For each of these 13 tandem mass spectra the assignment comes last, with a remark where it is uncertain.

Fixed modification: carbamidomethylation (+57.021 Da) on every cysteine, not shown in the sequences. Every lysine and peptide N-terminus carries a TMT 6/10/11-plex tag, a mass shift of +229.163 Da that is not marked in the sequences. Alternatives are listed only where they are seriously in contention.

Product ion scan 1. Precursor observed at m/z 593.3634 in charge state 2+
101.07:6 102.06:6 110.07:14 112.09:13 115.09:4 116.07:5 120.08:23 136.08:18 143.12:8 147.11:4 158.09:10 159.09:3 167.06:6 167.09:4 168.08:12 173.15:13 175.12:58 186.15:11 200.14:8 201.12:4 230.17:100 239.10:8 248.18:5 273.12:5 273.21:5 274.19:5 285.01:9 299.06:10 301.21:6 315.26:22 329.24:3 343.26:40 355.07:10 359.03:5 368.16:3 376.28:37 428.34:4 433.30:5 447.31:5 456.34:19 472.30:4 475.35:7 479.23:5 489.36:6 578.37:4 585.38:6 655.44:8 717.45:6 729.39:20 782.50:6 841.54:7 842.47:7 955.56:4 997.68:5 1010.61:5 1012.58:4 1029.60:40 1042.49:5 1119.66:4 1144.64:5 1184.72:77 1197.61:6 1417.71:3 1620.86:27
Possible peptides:
#1 LLPGTALDR via the M+1 peak	near certain, 98%
What each peak is:
y(1) 175.12
y(7) 729.39
y(8) 842.47
b(1) 343.26
b(2) 456.34
b(6) 782.50
b(8) 1010.61
y(1)-NH3 158.09
y(2)-NH3 273.12
a(1) 315.26
a(2) 428.34
precursor 1184.72
R-NH3 immonium 112.09
whole tag 230.17

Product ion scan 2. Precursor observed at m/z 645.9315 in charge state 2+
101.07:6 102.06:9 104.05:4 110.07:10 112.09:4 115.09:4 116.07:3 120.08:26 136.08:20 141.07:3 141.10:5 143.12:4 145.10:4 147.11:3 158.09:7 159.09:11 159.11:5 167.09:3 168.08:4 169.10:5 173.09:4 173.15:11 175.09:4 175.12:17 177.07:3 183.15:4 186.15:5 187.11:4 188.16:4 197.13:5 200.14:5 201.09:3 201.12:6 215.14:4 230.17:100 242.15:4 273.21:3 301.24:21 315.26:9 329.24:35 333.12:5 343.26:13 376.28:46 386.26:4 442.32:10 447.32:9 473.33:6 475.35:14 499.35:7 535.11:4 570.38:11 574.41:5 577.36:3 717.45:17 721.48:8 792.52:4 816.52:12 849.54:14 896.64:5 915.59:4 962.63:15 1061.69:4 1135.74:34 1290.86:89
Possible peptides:
#1 VIGAFVVK	near certain, 99%
What each peak is:
y(1) 376.28
y(2) 475.35
y(3) 574.41
y(4) 721.48
y(5) 792.52
y(6) 849.54
y(7) 962.63
b(1) 329.24
b(2) 442.32
b(3) 499.35
b(4) 570.38
b(5) 717.45
b(6) 816.52
b(7) 915.59
a(1) 301.24
precursor 1290.86
internal-IGA 242.15
F immonium 120.08
whole tag 230.17

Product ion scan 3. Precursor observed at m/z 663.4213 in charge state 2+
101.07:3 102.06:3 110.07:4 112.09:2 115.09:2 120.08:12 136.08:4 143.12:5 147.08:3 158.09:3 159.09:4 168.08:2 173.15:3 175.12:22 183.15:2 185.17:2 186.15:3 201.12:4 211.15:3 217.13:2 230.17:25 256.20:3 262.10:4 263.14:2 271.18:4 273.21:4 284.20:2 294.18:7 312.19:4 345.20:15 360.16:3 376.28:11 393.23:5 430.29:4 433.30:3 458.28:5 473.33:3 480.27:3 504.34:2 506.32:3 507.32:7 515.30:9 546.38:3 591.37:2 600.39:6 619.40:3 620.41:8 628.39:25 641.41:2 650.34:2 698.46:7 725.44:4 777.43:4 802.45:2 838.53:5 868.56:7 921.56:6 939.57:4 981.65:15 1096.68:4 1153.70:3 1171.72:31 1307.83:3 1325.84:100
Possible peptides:
#1 DIGLPLTVLR	near certain, 99%
What each peak is:
y(1) 175.12
y(6) 698.46
y(8) 868.56
y(9) 981.65
b(1) 345.20
b(2) 458.28
b(3) 515.30
b(4) 628.39
b(5) 725.44
b(6) 838.53
b(7) 939.57
y(1)-NH3 158.09
y(2)-NH3 271.18
b(7)-H2O 921.56
a(2) 430.29
a(4) 600.39
precursor 1325.84
internal-IGL 284.20
internal-PLT-H2O 294.18
internal-PLT 312.19
R-NH3 immonium 112.09
whole tag 230.17

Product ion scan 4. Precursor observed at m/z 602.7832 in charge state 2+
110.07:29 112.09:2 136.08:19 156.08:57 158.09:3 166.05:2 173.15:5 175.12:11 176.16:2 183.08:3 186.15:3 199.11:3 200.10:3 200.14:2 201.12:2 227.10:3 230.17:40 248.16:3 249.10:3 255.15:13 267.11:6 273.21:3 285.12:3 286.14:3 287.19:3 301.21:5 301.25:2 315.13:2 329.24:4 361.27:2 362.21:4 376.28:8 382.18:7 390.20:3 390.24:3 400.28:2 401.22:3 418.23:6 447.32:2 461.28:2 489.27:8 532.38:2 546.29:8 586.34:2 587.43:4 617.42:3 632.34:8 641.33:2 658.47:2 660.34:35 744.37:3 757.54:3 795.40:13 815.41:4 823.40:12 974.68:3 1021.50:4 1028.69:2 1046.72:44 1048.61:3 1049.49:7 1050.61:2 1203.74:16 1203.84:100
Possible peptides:
#1 GMAGNYPEH	near certain, 99%
What each peak is:
y(1) 156.08
y(2) 285.12
y(3) 382.18
b(1) 287.19
b(2) 418.23
b(3) 489.27
b(4) 546.29
b(5) 660.34
b(6) 823.40
b(8) 1049.49
y(2)-H2O 267.11
a(2) 390.24
a(3) 461.28
a(5) 632.34
a(6) 795.40
a(8) 1021.50
H immonium 110.07
Y immonium 136.08
whole tag 230.17

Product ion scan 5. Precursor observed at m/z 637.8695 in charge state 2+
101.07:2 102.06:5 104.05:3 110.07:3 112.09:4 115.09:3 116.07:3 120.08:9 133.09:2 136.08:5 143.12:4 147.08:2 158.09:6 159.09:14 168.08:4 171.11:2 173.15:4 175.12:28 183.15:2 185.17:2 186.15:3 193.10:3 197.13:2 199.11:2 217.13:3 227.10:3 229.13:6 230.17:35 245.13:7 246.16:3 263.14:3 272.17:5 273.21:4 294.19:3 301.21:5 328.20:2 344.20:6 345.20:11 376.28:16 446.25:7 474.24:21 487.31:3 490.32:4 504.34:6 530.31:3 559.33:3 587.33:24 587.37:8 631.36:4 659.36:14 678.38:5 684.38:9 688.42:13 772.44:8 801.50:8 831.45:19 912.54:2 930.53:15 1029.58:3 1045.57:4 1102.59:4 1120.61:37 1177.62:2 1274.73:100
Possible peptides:
#1 DEIPFVVAR	near certain, 99%
What each peak is:
y(1) 175.12
y(2) 246.16
y(6) 688.42
y(7) 801.50
b(1) 345.20
b(2) 474.24
b(3) 587.33
b(4) 684.38
b(5) 831.45
b(7) 1029.58
y(1)-NH3 158.09
y(2)-NH3 229.13
y(3)-NH3 328.20
y(8)-H2O 912.54
a(2) 446.25
a(3) 559.33
precursor 1274.73
internal-PFV 344.20
E immonium 102.06
R-NH3 immonium 112.09
F immonium 120.08
whole tag 230.17

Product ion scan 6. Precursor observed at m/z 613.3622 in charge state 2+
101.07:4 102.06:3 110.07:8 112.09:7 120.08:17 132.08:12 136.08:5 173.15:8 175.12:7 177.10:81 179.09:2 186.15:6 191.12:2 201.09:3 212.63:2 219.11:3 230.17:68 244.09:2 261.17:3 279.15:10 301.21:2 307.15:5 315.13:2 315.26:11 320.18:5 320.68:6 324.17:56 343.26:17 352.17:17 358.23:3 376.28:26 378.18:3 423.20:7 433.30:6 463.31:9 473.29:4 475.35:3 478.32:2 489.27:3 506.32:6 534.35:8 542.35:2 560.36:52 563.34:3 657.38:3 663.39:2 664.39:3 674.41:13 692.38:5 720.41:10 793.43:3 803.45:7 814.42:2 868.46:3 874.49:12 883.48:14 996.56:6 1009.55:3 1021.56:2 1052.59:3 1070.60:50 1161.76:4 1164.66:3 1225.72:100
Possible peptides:
#1 LYGQ(+0.98)TGK	near certain, 99%
What each peak is:
y(1) 376.28
y(2) 433.30
y(3) 534.35
y(4) 663.39
y(5) 720.41
y(6) 883.48
b(1) 343.26
b(2) 506.32
b(3) 563.34
b(4) 692.38
b(5) 793.43
a(1) 315.26
a(2) 478.32
a(4) 664.39
precursor 1225.72
Y immonium 136.08
whole tag 230.17

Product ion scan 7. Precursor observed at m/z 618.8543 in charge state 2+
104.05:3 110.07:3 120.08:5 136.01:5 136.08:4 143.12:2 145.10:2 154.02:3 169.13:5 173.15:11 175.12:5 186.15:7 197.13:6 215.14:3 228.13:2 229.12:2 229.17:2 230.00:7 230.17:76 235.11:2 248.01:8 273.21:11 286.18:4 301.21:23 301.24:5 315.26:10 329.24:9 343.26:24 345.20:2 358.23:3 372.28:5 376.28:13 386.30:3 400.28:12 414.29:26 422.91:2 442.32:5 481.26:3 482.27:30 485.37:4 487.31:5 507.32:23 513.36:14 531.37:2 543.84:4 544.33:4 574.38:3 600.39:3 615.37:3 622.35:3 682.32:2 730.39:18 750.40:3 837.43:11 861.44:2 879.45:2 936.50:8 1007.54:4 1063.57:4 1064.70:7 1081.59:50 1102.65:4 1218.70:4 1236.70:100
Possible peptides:
#1 AVSGADMK	near certain, 99%
What each peak is:
y(1) 376.28
y(2) 507.32
y(3) 622.35
y(5) 750.40
y(6) 837.43
y(7) 936.50
b(1) 301.21
b(2) 400.28
b(3) 487.31
b(4) 544.33
b(5) 615.37
b(6) 730.39
b(7) 861.44
a(1) 273.21
a(2) 372.28
precursor 1236.70
M immonium 104.05
whole tag 230.17

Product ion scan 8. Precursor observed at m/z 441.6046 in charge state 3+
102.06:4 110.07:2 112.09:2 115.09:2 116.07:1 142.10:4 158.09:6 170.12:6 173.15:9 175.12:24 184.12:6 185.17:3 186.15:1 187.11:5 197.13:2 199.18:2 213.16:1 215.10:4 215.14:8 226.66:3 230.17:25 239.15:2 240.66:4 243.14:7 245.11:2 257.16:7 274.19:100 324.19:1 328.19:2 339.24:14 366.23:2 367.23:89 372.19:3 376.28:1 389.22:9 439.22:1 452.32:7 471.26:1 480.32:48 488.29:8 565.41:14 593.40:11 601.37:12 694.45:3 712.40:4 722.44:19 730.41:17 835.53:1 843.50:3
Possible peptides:
#1 HIIELVDVR	near certain, 99%
What each peak is:
y(1) 175.12
y(2) 274.19
y(3) 389.22
y(4) 488.29
y(5) 601.37
y(6) 730.41
y(7) 843.50
b(1) 367.23
b(1) 2+ 184.12
b(2) 480.32
b(2) 2+ 240.66
b(3) 593.40
b(4) 722.44
b(5) 835.53
y(1)-NH3 158.09
y(2)-NH3 257.16
y(3)-NH3 372.19
y(4)-NH3 471.26
y(6)-H2O 712.40
a(1) 339.24
a(2) 452.32
a(3) 565.41
a(4) 694.45
internal-LV-CO 185.17
internal-VD-CO 187.11
internal-LV 213.16
internal-VD 215.10
internal-IE-CO 215.14
internal-IE 243.14
internal-LVD 328.19
E immonium 102.06
H immonium 110.07
R-NH3 immonium 112.09
whole tag 230.17

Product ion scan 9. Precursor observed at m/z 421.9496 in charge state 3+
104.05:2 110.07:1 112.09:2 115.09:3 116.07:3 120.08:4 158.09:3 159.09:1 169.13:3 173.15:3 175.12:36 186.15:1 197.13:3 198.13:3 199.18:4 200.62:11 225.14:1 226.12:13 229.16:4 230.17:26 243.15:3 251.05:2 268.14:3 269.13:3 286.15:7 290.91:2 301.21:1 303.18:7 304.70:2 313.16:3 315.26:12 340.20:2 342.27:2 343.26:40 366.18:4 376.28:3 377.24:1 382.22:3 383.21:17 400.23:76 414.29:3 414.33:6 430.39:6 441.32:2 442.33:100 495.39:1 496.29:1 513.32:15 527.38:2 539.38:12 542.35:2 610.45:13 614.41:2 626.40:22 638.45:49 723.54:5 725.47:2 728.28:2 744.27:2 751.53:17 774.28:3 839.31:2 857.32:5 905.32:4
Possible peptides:
#1 IVPVLIPQR	near certain, 99%
What each peak is:
y(1) 175.12
y(2) 303.18
y(3) 400.23
y(3) 2+ 200.62
y(4) 513.32
y(5) 626.40
y(6) 725.47
b(1) 343.26
b(2) 442.33
b(3) 539.38
b(4) 638.45
b(5) 751.53
y(1)-NH3 158.09
y(2)-NH3 286.15
y(3)-H2O 382.22
y(3)-NH3 383.21
y(4)-NH3 496.29
a(1) 315.26
a(2) 414.33
a(4) 610.45
a(5) 723.54
internal-VP-CO 169.13
internal-VP 197.13
internal-PQ-CO 198.13
internal-PQ 226.12
R-NH3 immonium 112.09
whole tag 230.17

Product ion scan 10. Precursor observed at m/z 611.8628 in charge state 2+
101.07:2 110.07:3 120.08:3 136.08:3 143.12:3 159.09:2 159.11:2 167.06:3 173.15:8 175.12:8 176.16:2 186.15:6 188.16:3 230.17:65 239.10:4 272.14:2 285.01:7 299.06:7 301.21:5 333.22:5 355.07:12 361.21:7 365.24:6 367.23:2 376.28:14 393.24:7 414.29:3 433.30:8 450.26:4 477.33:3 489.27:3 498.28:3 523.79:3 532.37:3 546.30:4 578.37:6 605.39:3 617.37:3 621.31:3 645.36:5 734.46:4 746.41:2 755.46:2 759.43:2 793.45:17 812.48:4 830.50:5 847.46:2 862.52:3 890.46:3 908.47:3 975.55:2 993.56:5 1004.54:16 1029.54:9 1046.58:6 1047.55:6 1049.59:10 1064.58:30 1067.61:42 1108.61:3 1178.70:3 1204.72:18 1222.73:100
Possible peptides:
#1 YGP(+15.99)QVGK	toss-up, 40%
What each peak is:
y(1) 376.28
y(2) 433.30
y(3) 532.37
y(6) 830.50
b(1) 393.24
b(2) 450.26
b(6) 847.46
a(1) 365.24
precursor 1222.73
Q immonium 101.07
Y immonium 136.08
whole tag 230.17

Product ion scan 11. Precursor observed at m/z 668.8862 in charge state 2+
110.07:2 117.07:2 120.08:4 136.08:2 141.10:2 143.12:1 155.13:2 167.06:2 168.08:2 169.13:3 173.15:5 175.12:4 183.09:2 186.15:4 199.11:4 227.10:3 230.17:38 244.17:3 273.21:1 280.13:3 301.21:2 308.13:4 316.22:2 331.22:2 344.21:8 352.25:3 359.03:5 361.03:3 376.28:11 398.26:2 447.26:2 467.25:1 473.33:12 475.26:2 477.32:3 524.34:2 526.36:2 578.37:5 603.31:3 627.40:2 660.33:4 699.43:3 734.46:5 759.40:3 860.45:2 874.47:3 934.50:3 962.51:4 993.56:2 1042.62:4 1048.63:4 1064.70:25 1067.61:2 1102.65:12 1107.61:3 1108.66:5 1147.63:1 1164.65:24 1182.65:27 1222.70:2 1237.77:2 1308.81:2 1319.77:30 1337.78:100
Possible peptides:
#1 NMQGVTTK	very likely, 90%
What each peak is:
y(1) 376.28
y(2) 477.32
y(3) 578.37
y(5) 734.46
y(7) 993.56
b(1) 344.21
b(2) 475.26
b(3) 603.31
b(4) 660.33
b(5) 759.40
b(6) 860.45
a(1) 316.22
a(2) 447.26
whole tag 230.17

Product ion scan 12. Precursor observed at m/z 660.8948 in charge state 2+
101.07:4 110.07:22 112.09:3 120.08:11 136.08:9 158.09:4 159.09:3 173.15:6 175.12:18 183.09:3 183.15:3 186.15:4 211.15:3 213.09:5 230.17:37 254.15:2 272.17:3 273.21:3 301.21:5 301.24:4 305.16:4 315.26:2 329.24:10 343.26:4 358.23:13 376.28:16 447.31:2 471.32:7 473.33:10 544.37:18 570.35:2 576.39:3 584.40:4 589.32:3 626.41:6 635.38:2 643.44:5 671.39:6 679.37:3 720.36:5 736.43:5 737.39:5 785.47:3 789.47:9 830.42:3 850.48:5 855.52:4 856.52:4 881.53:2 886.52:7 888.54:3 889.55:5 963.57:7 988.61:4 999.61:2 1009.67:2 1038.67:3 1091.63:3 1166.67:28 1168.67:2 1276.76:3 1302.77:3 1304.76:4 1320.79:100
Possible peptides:
#1 QLLGSGTIFR	near certain, 99%
What each peak is:
y(1) 175.12
y(7) 737.39
y(8) 850.48
y(9) 963.57
b(1) 358.23
b(2) 471.32
b(3) 584.40
b(6) 785.47
b(7) 886.52
b(8) 999.61
y(1)-NH3 158.09
y(2)-NH3 305.16
precursor 1320.79
Q immonium 101.07
R-NH3 immonium 112.09
F immonium 120.08
whole tag 230.17

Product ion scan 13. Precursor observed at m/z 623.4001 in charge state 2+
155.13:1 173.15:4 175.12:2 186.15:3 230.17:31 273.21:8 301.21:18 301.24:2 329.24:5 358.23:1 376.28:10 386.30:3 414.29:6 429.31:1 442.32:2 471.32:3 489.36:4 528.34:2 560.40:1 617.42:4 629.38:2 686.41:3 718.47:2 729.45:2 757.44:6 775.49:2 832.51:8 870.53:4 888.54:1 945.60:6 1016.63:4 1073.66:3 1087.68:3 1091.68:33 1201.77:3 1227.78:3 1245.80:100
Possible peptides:
#1 ALGGTGALK	near certain, 99%
What each peak is:
y(1) 376.28
y(2) 489.36
y(3) 560.40
y(4) 617.42
y(5) 718.47
y(6) 775.49
y(7) 832.51
y(8) 945.60
b(1) 301.21
b(2) 414.29
b(3) 471.32
b(4) 528.34
b(5) 629.38
b(6) 686.41
b(7) 757.44
b(8) 870.53
a(1) 273.21
a(2) 386.30
a(7) 729.45
precursor 1245.80
whole tag 230.17

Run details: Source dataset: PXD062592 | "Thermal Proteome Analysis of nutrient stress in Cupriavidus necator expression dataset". Species sampled: Cupriavidus necator H16. The peptides come from proteins digested with trypsin. The spectra were recorded on Q Exactive. Peaks come from MaxQuant's processed lists, in which most multiply charged fragments are given as 1+.